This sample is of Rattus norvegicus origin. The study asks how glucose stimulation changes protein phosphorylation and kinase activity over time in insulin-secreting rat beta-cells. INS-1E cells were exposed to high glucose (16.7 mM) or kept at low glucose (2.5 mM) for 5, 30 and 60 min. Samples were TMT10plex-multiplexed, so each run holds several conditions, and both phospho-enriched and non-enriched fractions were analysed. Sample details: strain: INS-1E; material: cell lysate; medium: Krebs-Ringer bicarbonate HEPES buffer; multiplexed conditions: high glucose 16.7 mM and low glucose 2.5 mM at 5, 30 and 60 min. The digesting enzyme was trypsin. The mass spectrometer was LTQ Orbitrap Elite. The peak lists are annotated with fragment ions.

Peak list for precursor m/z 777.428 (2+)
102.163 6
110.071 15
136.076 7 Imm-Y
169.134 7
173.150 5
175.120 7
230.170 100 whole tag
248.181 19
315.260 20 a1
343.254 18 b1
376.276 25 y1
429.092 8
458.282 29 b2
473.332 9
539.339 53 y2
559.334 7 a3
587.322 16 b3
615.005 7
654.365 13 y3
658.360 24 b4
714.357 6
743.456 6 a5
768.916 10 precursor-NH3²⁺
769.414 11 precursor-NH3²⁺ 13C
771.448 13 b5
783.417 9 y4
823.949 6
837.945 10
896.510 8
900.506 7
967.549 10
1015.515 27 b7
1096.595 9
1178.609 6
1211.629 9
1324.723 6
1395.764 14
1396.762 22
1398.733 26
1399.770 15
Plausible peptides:
  (+229.16)-LDEALEDYK(+229.16) (prob. 99%)
Share of listed intensity explained: 62% | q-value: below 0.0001 | Taxon: Rattus norvegicus